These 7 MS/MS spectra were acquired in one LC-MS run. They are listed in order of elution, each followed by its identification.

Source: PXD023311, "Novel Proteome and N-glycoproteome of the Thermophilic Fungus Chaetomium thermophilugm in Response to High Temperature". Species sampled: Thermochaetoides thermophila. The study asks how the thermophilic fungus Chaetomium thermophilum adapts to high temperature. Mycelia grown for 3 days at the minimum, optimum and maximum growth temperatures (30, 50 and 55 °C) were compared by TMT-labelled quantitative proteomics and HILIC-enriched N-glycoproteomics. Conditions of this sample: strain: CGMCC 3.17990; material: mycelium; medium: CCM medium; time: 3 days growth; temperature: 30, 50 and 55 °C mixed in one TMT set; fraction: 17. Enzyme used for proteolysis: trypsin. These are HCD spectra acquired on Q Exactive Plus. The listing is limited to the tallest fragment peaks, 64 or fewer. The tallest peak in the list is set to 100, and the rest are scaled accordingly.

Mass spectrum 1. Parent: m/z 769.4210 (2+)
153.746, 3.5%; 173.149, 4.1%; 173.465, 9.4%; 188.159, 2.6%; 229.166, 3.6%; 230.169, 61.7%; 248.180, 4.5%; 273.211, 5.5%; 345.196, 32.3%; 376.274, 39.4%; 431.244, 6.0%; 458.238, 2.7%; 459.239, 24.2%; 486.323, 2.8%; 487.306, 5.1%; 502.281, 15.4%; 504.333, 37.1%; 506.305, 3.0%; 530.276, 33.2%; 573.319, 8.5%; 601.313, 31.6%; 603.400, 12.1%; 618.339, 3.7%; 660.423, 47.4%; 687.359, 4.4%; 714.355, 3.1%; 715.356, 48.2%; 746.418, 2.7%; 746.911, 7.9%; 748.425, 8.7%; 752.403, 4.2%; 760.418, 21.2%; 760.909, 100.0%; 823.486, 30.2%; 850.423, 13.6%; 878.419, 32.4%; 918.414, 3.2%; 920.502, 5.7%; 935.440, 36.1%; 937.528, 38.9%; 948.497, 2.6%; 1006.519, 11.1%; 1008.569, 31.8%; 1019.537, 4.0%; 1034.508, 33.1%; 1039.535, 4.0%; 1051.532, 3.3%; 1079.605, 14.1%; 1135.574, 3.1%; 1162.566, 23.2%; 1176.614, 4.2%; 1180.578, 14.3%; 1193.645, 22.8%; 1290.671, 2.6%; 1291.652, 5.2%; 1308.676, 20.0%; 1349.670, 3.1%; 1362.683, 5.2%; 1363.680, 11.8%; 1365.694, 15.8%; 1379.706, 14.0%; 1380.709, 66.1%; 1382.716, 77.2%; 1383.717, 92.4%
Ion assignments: 230.17 (whole tag), 345.20 (b1), 376.27 (y1), 431.24 (a2), 459.24 (b2), 486.32 (y2-H2O), 487.31 (y2-NH3), 502.28 (a3), 504.33 (y2), 530.28 (b3), 573.32 (a4), 601.31 (b4), 603.40 (y3), 660.42 (y4), 687.36 (a5), 715.36 (b5), 760.42 (prec-H2O^2), 760.91 (prec-NH3^2), 823.49 (y5), 850.42 (a6), 878.42 (b6), 918.41 (b7-NH3), 920.50 (y6-NH3), 935.44 (b7), 937.53 (y6), 1006.52 (a8), 1008.57 (y7), 1034.51 (b8), 1079.61 (y8), 1162.57 (b9), 1176.61 (y9-NH3), 1193.65 (y9)
Best match: (tmt)-DNAANYGVQK(tmt), high, 99%
Chemical formula: C61[13C]8H110N16[15N]2O21 | Precursor error: -1.8 ppm

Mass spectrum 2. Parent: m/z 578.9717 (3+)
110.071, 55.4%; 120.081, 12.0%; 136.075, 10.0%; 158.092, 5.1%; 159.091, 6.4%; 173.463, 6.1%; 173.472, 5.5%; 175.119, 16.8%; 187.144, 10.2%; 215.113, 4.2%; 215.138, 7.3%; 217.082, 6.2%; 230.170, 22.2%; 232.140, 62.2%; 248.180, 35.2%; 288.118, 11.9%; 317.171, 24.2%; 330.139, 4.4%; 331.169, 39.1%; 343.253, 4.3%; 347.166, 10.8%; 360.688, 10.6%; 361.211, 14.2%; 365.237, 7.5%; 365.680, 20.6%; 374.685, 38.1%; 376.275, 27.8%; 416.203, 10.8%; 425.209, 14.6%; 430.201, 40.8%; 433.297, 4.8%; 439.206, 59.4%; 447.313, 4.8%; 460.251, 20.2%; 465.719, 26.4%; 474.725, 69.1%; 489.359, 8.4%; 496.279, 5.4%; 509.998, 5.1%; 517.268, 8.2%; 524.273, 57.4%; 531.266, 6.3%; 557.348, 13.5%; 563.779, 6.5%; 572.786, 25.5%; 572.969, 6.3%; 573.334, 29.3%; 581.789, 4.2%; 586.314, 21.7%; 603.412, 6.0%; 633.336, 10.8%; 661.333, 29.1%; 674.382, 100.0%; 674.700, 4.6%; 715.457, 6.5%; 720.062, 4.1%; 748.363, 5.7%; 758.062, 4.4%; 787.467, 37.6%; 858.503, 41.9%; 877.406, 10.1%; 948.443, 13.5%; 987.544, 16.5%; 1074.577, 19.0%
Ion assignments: 110.07 (imm(H)), 136.08 (imm(Y)), 158.09 (y1-NH3), 175.12 (y1), 187.14 (internal IT-CO), 215.11 (y2-NH3), 215.14 (internal IT), 217.08 (internal SE), 230.17 (whole tag), 232.14 (y2), 288.12 (internal SEA), 330.14 (y3-NH3), 331.17 (b3^2), 347.17 (y3), 361.21 (b1), 365.68 (b4-H2O^2), 374.69 (b4^2), 430.20 (b5-H2O^2), 439.21 (b5^2), 460.25 (y4), 465.72 (b6-H2O^2), 474.73 (b6^2), 496.28 (a2), 524.27 (b2), 531.27 (b7^2), 572.79 (b8-H2O^2), 572.97 (prec-H2O^3), 573.33 (y5), 581.79 (b8^2), 633.34 (a3), 661.33 (b3), 674.38 (y6), 748.36 (b4), 787.47 (y7), 858.50 (y8), 877.41 (b5), 948.44 (b6), 987.54 (y9), 1074.58 (y10)
Best match: (tmt)-MYHSEAITLLDGR, high, 99%
Chemical formula: C73[13C]4H124N19[15N]O23S | Precursor error: -2.3 ppm

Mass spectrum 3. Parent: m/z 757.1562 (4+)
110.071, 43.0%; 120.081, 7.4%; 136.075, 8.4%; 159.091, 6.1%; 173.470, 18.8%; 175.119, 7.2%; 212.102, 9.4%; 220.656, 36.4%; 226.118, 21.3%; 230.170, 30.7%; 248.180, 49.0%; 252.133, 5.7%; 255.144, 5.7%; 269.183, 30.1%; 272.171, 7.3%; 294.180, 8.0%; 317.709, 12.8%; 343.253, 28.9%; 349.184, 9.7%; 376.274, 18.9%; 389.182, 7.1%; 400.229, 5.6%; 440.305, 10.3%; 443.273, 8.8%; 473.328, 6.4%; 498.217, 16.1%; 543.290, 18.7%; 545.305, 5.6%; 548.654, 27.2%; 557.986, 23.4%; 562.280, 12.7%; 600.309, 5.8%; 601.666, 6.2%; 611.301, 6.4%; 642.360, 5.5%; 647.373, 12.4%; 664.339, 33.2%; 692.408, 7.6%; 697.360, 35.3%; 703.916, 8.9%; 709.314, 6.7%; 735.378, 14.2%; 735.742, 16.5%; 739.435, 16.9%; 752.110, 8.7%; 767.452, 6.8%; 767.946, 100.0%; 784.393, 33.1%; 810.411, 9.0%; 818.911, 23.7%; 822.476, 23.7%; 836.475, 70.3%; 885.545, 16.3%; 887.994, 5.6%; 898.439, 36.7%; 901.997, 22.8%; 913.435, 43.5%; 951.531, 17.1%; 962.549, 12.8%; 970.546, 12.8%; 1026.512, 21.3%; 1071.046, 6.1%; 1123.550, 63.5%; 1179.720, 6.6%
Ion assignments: 175.12 (y1), 230.17 (whole tag), 252.13 (internal PPG), 255.14 (y2-NH3), 272.17 (y2), 294.18 (internal PPV), 343.25 (b1), 349.18 (y6^2), 400.23 (y3), 440.31 (b2), 498.22 (internal PPTSD), 543.29 (internal PPPPPG), 545.31 (internal PPGPPV), 600.31 (y5), 611.30 (internal PPTSDL), 697.36 (y6), 784.39 (y7), 818.91 (y15^2), 885.55 (b7), 913.44 (y8), 1026.51 (y9), 1071.05 (y20^2)
Best match: (tmt)-IPPPPPGPPVPNPPTSDLIESPAEQPR, fairly high, 90%
Chemical formula: C135[13C]4H218N33[15N]O41 | Precursor error: -5.5 ppm

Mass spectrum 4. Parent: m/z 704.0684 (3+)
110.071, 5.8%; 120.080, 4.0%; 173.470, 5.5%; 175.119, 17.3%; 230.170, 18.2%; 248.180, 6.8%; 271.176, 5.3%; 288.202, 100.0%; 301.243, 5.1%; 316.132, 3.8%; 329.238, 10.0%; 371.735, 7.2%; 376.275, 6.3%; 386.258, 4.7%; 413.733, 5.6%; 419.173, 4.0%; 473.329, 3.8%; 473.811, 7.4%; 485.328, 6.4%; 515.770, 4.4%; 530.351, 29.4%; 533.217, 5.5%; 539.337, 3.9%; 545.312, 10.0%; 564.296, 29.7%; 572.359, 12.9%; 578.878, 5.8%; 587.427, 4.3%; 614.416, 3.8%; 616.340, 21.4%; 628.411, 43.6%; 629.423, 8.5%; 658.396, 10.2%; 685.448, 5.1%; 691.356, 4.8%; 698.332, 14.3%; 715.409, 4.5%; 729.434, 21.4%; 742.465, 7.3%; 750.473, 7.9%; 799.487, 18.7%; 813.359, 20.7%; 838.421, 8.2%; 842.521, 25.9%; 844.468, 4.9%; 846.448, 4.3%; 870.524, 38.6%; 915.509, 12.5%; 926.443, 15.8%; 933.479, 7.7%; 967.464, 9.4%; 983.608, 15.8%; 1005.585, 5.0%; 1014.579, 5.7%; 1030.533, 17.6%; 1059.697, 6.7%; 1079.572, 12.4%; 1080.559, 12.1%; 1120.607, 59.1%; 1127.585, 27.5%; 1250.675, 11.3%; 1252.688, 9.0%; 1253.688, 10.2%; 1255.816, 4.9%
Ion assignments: 175.12 (y1), 230.17 (whole tag), 316.13 (internal PSM), 386.26 (b2), 485.33 (b3), 515.77 (y10^2), 564.30 (y11^2), 572.36 (b4), 616.34 (y6), 685.45 (b5), 715.41 (y7), 742.47 (b6), 799.49 (b7), 846.45 (y8), 870.52 (b8), 933.48 (y9), 983.61 (b9), 1030.53 (y10), 1127.59 (y11)
Best match: (tmt)-GVVSIGGALPPSMVPSVSAR, high, 98%
Chemical formula: C90[13C]4H161N24[15N]O27S | Precursor error: +0.7 ppm

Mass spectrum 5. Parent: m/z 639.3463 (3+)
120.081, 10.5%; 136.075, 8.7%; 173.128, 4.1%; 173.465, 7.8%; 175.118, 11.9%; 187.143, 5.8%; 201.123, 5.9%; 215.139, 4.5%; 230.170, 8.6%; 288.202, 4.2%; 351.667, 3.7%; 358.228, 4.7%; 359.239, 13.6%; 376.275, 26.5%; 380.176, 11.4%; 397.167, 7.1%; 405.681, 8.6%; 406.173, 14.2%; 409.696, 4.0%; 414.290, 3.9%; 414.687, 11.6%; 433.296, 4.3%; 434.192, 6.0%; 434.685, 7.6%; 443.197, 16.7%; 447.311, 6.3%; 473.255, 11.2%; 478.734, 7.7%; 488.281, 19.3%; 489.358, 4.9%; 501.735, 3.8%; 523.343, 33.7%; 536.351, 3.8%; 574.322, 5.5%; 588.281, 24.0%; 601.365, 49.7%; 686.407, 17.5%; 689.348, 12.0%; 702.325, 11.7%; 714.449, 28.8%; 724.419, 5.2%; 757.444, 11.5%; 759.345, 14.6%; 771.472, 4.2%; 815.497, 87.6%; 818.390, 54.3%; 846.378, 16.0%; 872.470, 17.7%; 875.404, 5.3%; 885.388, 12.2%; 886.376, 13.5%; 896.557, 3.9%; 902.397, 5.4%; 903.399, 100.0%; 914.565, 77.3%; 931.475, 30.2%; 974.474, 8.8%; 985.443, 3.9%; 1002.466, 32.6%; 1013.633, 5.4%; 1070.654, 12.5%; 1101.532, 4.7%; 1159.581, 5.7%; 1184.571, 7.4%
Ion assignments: 120.08 (imm(F)), 136.08 (imm(Y)), 230.17 (whole tag), 376.28 (y1), 414.29 (b2), 523.34 (y2), 574.32 (b3), 686.41 (y3), 689.35 (b4), 757.44 (y4), 818.39 (b5), 872.47 (y5), 931.48 (b6), 1159.58 (b8)
Best match: (tmt)-ALC(cam)DELIDAYFK(tmt), high, 99%
Chemical formula: C82[13C]8H140N16[15N]2O25S | Precursor error: +0.2 ppm

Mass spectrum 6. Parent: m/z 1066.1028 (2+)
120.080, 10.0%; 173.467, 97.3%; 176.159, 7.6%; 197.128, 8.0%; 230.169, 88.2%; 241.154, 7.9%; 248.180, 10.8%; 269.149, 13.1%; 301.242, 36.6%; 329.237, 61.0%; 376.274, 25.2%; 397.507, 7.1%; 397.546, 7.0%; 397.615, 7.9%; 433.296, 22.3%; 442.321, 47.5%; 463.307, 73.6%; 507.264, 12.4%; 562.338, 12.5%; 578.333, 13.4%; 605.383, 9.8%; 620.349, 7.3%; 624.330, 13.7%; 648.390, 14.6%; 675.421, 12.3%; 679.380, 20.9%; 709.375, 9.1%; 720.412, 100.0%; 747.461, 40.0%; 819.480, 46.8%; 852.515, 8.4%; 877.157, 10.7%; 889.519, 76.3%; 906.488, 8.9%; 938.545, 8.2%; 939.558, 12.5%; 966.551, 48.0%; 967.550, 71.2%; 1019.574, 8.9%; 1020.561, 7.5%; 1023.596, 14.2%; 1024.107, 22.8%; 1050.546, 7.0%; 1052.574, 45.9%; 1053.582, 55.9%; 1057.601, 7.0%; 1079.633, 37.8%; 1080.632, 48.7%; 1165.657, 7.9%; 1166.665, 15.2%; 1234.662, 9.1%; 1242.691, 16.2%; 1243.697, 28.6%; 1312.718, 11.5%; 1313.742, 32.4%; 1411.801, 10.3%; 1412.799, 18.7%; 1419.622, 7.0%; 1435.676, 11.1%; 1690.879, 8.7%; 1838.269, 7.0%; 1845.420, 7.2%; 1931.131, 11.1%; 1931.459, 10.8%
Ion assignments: 120.08 (imm(F)), 230.17 (whole tag), 301.24 (a1), 329.24 (b1), 376.27 (y1), 442.32 (b2), 463.31 (y2), 578.33 (y3), 605.38 (b3), 679.38 (y4), 720.41 (b4), 819.48 (b5), 889.52 (y6), 938.55 (a6), 966.55 (b6), 1052.57 (y7), 1053.58 (y7+i), 1057.60 (prec-NH3^2), 1079.63 (b7), 1080.63 (b7+i), 1165.66 (y8), 1242.69 (b8), 1312.72 (y9), 1411.80 (y10)
Best match: (tmt)-VLYDVFIYPLTDSK(tmt), high, 99%
Chemical formula: C97[13C]8H161N17[15N]2O27 | Precursor error: -5.1 ppm

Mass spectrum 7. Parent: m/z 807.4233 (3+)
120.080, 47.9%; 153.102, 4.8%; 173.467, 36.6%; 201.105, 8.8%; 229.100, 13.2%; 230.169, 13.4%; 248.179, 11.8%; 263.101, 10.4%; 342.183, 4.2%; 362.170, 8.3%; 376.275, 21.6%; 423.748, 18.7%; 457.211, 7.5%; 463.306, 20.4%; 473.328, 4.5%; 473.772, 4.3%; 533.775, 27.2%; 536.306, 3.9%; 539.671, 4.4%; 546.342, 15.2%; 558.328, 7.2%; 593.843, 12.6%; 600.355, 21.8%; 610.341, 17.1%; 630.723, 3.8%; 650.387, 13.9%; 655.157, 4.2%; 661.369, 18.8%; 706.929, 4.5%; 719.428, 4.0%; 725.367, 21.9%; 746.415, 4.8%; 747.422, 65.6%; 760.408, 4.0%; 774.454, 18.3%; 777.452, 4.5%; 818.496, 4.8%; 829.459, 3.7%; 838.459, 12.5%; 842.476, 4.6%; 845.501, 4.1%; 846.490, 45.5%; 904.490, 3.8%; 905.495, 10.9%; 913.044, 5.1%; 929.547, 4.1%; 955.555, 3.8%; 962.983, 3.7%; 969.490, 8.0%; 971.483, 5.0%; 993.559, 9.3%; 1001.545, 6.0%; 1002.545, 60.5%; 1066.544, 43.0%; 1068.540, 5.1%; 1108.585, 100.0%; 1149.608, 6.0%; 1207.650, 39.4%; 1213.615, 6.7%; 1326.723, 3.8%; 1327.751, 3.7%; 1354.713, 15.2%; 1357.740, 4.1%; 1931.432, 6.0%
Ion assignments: 120.08 (imm(F)), 201.11 (internal PM-CO), 229.10 (internal PM), 230.17 (whole tag), 263.10 (internal FD), 342.18 (internal PML), 362.17 (internal VFD), 376.28 (y1), 457.21 (internal PMLD), 463.31 (y2), 533.78 (y7^2), 546.34 (y3-CH4SO), 600.36 (b3), 610.34 (y3), 661.37 (y4-CH4SO), 719.43 (a4), 725.37 (y4), 747.42 (b4), 774.45 (y5-CH4SO), 818.50 (a5), 829.46 (b5-NH3), 838.46 (y5), 846.49 (b5), 905.50 (y6-CH4SO), 969.49 (y6), 993.56 (b6), 1002.55 (y7-CH4SO), 1066.54 (y7), 1108.59 (b7), 1149.61 (y8-CH4SO), 1207.65 (b8), 1213.62 (y8), 1326.72 (a9), 1354.71 (b9)
Best match: (tmt)-LEQFVFDVFPMLDM(ox)SK(tmt), high, 99%
Chemical formula: C107[13C]8H176N20[15N]2O30S2 | Precursor error: -3.8 ppm